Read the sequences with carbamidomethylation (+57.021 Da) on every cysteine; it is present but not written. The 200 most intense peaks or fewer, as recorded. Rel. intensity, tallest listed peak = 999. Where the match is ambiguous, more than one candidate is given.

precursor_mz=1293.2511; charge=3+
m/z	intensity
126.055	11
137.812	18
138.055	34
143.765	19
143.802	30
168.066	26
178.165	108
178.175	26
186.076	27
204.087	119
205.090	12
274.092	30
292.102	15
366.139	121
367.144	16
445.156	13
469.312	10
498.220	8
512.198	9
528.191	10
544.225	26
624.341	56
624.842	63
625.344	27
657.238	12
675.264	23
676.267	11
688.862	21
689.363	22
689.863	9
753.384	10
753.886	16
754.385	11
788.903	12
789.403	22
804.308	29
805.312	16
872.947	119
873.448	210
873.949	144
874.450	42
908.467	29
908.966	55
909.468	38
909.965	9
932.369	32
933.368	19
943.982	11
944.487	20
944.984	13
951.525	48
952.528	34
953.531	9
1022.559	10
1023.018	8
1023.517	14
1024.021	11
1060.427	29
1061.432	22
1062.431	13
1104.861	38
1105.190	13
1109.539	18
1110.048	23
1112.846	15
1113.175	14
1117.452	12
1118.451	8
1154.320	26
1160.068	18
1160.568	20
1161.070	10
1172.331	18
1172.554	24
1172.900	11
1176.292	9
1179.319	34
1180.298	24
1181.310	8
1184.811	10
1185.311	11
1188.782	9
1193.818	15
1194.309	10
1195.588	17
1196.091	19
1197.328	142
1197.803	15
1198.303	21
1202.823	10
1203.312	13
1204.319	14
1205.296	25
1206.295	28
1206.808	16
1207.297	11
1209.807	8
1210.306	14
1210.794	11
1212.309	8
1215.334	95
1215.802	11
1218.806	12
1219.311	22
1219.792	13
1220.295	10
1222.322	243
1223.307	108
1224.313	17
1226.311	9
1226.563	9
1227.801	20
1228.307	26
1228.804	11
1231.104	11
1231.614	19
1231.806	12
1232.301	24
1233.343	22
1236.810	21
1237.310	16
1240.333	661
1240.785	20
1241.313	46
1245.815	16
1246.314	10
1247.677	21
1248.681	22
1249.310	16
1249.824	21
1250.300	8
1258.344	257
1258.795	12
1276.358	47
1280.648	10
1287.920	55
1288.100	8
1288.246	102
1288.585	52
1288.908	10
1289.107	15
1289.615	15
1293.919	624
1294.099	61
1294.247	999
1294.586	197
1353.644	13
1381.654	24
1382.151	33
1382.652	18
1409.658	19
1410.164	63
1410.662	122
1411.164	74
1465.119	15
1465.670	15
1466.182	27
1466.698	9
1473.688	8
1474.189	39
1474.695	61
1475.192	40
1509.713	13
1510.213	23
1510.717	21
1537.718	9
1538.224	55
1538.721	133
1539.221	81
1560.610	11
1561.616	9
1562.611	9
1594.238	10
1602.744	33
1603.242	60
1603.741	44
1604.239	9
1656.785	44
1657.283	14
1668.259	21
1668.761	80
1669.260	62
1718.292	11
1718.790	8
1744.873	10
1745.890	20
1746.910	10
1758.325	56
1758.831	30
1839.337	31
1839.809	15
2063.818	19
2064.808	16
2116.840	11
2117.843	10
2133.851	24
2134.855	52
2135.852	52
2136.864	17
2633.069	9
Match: AEDEVMEGAQGGEDAATGDSAAAPAAEEPQAPAENAPKPK
Reliability: highly likely, 90%
Lower-ranked matches: nothing close
PTMs: none
Monoisotopic mass: 3876.7232 Da
Backbone bonds with an ion: 20 of 39
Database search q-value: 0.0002
Source protein: Nucleosome assembly protein 1-like 5 (Nap1l5, Q9JJF0)
Species: Mus musculus
Observed mass: 3876.731 Da
Stretches of unproven order: A1-E2, D3-E4, G8-A9, G12-A16, T17-D19, S20-A21, P24-A25, P29-Q30, P32-A36, P37-K40
Explained peaks:
  469.31 y4
  951.53 y9
  1022.56 y10
  1247.68 y12
  624.34 y12(2+)
  688.86 y13(2+)
  753.38 y14(2+)
  788.90 y15(2+)
  1744.87 y17
  872.95 y17(2+)
  908.47 y18(2+)
  943.98 y19(2+)
  1023.02 y21(2+)
  1409.66 y30(2+)
  1473.69 y31(2+)
  1537.72 y33(2+)
  1839.34 y38(2+)
  445.16 b4
  544.23 b5
  675.26 b6
  804.31 b7
  932.37 b9
  1060.43 b10
  1117.45 b11
  1560.61 b16
  2133.85 b23
  2116.84 b23-NH3
  624.84 y12(2+)+i
  625.34 y12(2+)+2i
  676.27 b6+i
  689.36 y13(2+)+i
  689.86 y13(2+)+2i
  753.89 y14(2+)+i
  754.39 y14(2+)+2i
  789.40 y15(2+)+i
  805.31 b7+i
  873.45 y17(2+)+i
  873.95 y17(2+)+2i
  874.45 y17(2+)+3i
  908.97 y18(2+)+i
  909.47 y18(2+)+2i
  909.97 y18(2+)+3i
  933.37 b9+i
  944.49 y19(2+)+i
  944.98 y19(2+)+2i
  952.53 y9+i
  953.53 y9+2i
  1023.52 y21(2+)+i
  1024.02 y21(2+)+2i
  1061.43 b10+i
  1062.43 b10+2i
  1118.45 b11+i
  1248.68 y12+i
  1410.16 y30(2+)+i
  1410.66 y30(2+)+2i
  1411.16 y30(2+)+3i
  1561.62 b16+i
  1562.61 b16+2i
  1745.89 y17+i
  2117.84 b23-NH3+i
  2134.86 b23+i
  2135.85 b23+2i
  2136.86 b23+3i

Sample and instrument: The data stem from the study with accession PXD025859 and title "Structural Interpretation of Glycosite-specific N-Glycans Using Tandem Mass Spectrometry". Sample conditions: organism: Mus musculus; material: brain; treatment: untreated; extract: C18 desalting, MAX then HILIC glycopeptide enrichment. Protein digestion was performed with trypsin. Acquisition details: instrument Orbitrap Fusion Lumos, fragmentation HCD.